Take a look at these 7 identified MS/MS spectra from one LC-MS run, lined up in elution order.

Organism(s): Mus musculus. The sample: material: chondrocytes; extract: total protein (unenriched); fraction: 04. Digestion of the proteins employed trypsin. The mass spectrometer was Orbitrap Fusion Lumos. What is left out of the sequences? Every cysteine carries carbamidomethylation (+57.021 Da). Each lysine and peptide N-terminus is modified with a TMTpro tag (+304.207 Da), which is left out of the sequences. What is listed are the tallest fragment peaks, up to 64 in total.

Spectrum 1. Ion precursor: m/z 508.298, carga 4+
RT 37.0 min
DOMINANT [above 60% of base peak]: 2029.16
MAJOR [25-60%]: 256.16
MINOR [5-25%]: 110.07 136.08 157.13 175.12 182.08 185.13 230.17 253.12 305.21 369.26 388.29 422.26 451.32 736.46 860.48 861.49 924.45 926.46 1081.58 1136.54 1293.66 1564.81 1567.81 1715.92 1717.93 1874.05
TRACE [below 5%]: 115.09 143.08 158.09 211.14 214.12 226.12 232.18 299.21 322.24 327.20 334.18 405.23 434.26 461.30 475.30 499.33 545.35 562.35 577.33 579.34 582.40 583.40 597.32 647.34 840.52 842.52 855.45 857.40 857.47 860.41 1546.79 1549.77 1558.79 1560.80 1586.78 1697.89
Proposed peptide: KPDTEDKER
Estimated probability: 90%
Chemical formula: C69[13C]21H151N17[15N]6O28
Intensity explained: 18%
From protein: Calcium uptake protein 1, mitochondrial (Micu1, Q8VCX5)
Neutral mass: 2029.163 Da
Order taken from the database: P2-D3, T4-D6, K7-E8
Fragment annotation:
m/z 175.12: y1
m/z 736.46: y3
m/z 1081.58: y6
m/z 1293.66: y8
m/z 647.34: y8++
m/z 369.26: b1++
m/z 475.30: b3++
m/z 158.09: y1-NH3
m/z 305.21: cleaved tag

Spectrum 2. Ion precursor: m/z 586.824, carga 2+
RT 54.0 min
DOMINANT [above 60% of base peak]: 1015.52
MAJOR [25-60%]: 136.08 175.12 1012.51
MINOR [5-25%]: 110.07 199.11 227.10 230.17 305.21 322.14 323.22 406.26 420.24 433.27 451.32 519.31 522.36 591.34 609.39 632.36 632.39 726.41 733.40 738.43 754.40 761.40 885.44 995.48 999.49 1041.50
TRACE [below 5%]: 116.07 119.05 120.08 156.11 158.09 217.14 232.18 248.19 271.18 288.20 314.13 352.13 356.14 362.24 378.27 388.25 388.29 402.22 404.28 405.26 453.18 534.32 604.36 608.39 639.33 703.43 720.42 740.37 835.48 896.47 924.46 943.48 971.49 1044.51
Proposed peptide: QTGYMLR
Estimated probability: 99%
Chemical formula: C45[13C]7H86N12[15N]2O14S
Intensity explained: 27%
From protein: BOS complex subunit NOMO1 (Nomo1, Q6GQT9)
Neutral mass: 1171.633 Da
Order taken from the database: none
Fragment annotation:
m/z 175.12: y1
m/z 288.20: y2
m/z 639.33: y5
m/z 740.37: y6
m/z 433.27: b1
m/z 534.32: b2
m/z 591.34: b3
m/z 754.40: b4
m/z 885.44: b5
m/z 158.09: y1-NH3
m/z 271.18: y2-NH3
m/z 402.22: y3-NH3
m/z 726.41: a4
m/z 322.14: internal-TGY
m/z 352.13: internal-GYM
m/z 453.18: internal-TGYM
m/z 136.08: Imm-Y
m/z 305.21: cleaved tag
Probable second peptide in the scan: TPEEYPESAK (3+), giving y1 451.32, y2 522.36, y3 609.39, b3 632.36, y4 738.43, b4 761.40, y5 835.48, b5 924.46

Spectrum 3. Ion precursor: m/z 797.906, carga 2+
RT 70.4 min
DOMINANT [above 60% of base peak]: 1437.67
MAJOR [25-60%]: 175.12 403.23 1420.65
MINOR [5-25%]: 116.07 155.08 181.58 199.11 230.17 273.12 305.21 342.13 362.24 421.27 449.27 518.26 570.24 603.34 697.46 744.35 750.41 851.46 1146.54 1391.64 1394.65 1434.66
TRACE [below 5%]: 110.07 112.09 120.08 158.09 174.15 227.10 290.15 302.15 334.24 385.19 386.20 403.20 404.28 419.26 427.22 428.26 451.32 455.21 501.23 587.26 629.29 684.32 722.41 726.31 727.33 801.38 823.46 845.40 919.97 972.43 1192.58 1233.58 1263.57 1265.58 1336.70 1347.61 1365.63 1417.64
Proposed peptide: GSPGFTPEDLDR
Estimated probability: 99%
Chemical formula: C63[13C]7H108N16[15N]2O24
Intensity explained: 57%
From protein: Breast cancer anti-estrogen resistance protein 1 (Bcar1, Q61140)
Neutral mass: 1593.797 Da
Order taken from the database: P3-G4, P7-E8
Fragment annotation:
m/z 175.12: y1
m/z 290.15: y2
m/z 403.23: y3
m/z 518.26: y4
m/z 744.35: y6
m/z 845.40: y7
m/z 1146.54: y10
m/z 1233.58: y11
m/z 362.24: b1
m/z 449.27: b2
m/z 603.34: b4
m/z 750.41: b5
m/z 851.46: b6
m/z 1192.58: b9
m/z 158.09: y1-NH3
m/z 273.12: y2-NH3
m/z 386.20: y3-NH3
m/z 501.23: y4-NH3
m/z 629.29: y5-H2O
m/z 727.33: y6-NH3
m/z 334.24: a1
m/z 421.27: a2
m/z 722.41: a5
m/z 823.46: a6
m/z 155.08: internal-PG
m/z 199.11: internal-TP
m/z 227.10: internal-PE
m/z 302.15: internal-PGF
m/z 342.13: internal-PED
m/z 403.20: internal-PGFT
m/z 455.21: internal-PEDL
m/z 570.24: internal-PEDLD
m/z 112.09: Imm-R-NH3
m/z 120.08: Imm-F
m/z 305.21: cleaved tag

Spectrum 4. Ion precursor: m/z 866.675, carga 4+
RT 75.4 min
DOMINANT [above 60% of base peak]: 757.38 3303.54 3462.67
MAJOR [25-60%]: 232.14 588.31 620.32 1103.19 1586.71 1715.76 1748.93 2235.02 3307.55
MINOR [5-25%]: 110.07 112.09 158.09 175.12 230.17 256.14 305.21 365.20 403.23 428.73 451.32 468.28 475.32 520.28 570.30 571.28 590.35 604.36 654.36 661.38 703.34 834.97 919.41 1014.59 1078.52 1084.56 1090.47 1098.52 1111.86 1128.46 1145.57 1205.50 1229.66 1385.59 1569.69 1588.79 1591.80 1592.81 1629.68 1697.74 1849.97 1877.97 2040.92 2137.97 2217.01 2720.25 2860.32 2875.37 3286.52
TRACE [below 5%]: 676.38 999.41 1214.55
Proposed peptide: GLEGPWERPPPLDEPQRDGNSEDQVEGR
Estimated probability: 99%
Chemical formula: C141[13C]7H228N42[15N]2O52
Intensity explained: 44%
From protein: Protein phosphatase 1 regulatory subunit 1B (Ppp1r1b, Q60829)
Neutral mass: 3462.671 Da
Order taken from the database: G1-L2, P5-R8, P11-D13, P15-R17, G19-N20, S21-E22, Q24-E26
Fragment annotation:
m/z 175.12: y1
m/z 232.14: y2
m/z 588.31: y5
m/z 703.34: y6
m/z 919.41: y8
m/z 1090.47: y10
m/z 1205.50: y11
m/z 1586.71: y14
m/z 1715.76: y15
m/z 2040.92: y18
m/z 2137.97: y19
m/z 2235.02: y20
m/z 2860.32: y25
m/z 475.32: b2
m/z 604.36: b3
m/z 661.38: b4
m/z 1229.66: b8
m/z 1748.93: b13
m/z 1877.97: b14
m/z 158.09: y1-NH3
m/z 570.30: y5-H2O
m/z 571.28: y5-NH3
m/z 1569.69: y14-NH3
m/z 1697.74: y15-H2O
m/z 2217.01: y20-H2O
m/z 1849.97: a14
m/z 520.28: internal-PPPLD
m/z 112.09: Imm-R-NH3
m/z 305.21: cleaved tag
Probable second peptide in the scan: EGEHVIDQGDDGDNFYVIDR (3+), giving y3 403.23, b3 620.32, b4 757.38, b7 1084.56, y9 1098.52, y12 1385.59

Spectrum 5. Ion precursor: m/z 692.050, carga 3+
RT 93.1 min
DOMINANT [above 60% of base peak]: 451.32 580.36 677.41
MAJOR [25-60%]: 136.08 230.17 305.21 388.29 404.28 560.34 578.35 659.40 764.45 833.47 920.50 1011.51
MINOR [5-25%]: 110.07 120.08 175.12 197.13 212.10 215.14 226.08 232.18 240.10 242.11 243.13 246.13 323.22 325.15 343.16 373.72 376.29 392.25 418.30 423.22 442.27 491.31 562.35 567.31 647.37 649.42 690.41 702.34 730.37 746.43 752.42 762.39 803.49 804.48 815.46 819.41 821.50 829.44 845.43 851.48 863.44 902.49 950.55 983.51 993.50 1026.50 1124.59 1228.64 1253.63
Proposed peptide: VSSVSSCLEQLEK
Estimated probability: 99%
Chemical formula: C76[13C]14H154N18[15N]4O30S
Intensity explained: 59%
From protein: Huntingtin-interacting protein 1 (Hip1, Q8VD75)
Neutral mass: 2073.128 Da
Order taken from the database: Q10-L11
Fragment annotation:
m/z 451.32: y1
m/z 580.36: y2
m/z 821.50: y4
m/z 950.55: y5
m/z 404.28: b1
m/z 491.31: b2
m/z 578.35: b3
m/z 677.41: b4
m/z 764.45: b5
m/z 851.48: b6
m/z 1011.51: b7
m/z 1124.59: b8
m/z 1253.63: b9
m/z 562.35: y2-H2O
m/z 803.49: y4-H2O
m/z 804.48: y4-NH3
m/z 560.34: b3-H2O
m/z 659.40: b4-H2O
m/z 746.43: b5-H2O
m/z 833.47: b6-H2O
m/z 993.50: b7-H2O
m/z 376.29: a1
m/z 649.42: a4
m/z 983.51: a7
m/z 215.14: internal-LE-CO
m/z 243.13: internal-LE
m/z 305.21: cleaved tag

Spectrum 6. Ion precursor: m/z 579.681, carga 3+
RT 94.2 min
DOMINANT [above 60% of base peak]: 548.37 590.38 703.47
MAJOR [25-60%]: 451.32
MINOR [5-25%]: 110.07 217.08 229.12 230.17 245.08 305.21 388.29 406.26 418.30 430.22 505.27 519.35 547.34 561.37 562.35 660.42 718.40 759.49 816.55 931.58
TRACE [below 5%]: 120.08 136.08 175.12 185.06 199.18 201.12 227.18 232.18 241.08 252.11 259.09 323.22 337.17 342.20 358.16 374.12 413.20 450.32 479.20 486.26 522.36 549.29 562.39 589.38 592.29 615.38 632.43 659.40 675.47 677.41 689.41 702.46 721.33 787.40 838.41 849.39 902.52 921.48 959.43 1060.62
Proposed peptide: TLALLDEEPK
Estimated probability: 99%
Chemical formula: C66[13C]14H135N13[15N]4O24
Intensity explained: 69%
From protein: Replication factor C subunit 1 (Rfc1, P35601)
Neutral mass: 1736.021 Da
Order taken from the database: none
Fragment annotation:
m/z 451.32: y1
m/z 548.37: y2
m/z 677.41: y3
m/z 921.48: y5
m/z 406.26: b1
m/z 519.35: b2
m/z 590.38: b3
m/z 703.47: b4
m/z 816.55: b5
m/z 931.58: b6
m/z 1060.62: b7
m/z 659.40: y3-H2O
m/z 562.39: a3
m/z 675.47: a4
m/z 199.18: internal-LL-CO
m/z 201.12: internal-LD-CO
m/z 217.08: internal-DE-CO
m/z 227.18: internal-LL
m/z 229.12: internal-LD
m/z 241.08: internal-EE-H2O
m/z 245.08: internal-DE
m/z 259.09: internal-EE
m/z 342.20: internal-LLD
m/z 358.16: internal-LDE
m/z 374.12: internal-DEE
m/z 305.21: cleaved tag

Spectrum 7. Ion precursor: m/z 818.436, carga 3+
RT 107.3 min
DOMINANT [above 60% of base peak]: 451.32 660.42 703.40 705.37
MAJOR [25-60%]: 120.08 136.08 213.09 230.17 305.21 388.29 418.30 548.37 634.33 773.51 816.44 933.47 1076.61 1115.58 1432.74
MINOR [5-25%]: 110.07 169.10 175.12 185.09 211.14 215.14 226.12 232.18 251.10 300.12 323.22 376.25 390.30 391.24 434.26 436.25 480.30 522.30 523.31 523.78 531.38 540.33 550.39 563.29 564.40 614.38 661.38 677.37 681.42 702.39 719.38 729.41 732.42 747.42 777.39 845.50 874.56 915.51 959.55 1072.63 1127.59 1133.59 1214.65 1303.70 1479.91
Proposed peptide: LLELTSDYSPDVSDYK
Estimated probability: 99%
Chemical formula: C98[13C]14H175N19[15N]4O37
Intensity explained: 38%
From protein: Coilin (Coil, Q5SU73)
Neutral mass: 2452.286 Da
Order taken from the database: S6-D7, Y8-S9, P10-D11
Fragment annotation:
m/z 451.32: y1
m/z 614.38: y2
m/z 729.41: y3
m/z 816.44: y4
m/z 915.51: y5
m/z 1127.59: y7
m/z 418.30: b1
m/z 531.38: b2
m/z 660.42: b3
m/z 773.51: b4
m/z 874.56: b5
m/z 1076.61: b7
m/z 390.30: a1
m/z 300.12: internal-SPD
m/z 136.08: Imm-Y
m/z 305.21: cleaved tag
Probable second peptide in the scan: LQDAINILK (2+), giving y2 564.40, b3 661.38, b4 732.42, b5 845.50, b6 959.55, b7 1072.63